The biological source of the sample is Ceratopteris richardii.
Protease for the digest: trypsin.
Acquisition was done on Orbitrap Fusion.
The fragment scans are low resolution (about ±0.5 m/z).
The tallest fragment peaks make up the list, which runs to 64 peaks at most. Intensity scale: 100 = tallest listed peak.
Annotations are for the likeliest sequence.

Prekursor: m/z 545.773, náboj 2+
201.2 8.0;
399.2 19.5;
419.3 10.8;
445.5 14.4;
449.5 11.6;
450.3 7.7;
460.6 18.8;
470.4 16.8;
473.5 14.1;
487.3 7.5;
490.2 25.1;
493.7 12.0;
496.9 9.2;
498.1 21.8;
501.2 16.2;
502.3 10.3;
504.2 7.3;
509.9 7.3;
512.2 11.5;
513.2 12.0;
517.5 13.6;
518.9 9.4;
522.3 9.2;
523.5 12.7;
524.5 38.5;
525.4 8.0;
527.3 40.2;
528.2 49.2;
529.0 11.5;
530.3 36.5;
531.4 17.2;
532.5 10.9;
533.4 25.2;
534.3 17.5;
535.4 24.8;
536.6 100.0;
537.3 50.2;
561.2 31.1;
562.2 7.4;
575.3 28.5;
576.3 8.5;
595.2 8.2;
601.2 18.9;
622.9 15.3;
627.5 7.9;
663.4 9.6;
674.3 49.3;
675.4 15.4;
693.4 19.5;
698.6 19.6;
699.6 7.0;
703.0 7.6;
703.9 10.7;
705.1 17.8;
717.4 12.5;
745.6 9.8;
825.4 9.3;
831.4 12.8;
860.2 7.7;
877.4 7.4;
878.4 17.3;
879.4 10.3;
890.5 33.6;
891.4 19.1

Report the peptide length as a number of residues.
It contains 10 residues.

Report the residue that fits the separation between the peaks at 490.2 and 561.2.
Gap 71.0: alanine (A), residue mass 71.0.

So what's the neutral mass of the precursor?
Result 1089.531 Da; calc: (m/z − 1.00728) × 2.

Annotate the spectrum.
b2 201.2
b4-H2O 399.2
y3 419.3
y4 490.2
b5-H2O 512.2
b5 530.3
b5 isotope 531.4
parent-H2O^2+ 536.6
y5 561.2
y5 isotope 562.2
y6 674.3
y6 isotope 675.4
y8 890.5
y8 isotope 891.4

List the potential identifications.
SLSEIAAEDR 99%

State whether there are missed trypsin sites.
None.

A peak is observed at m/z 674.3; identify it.
The ion y6 accounts for m/z 674.3: the last 6 residues (IAAEDR), charge 1+.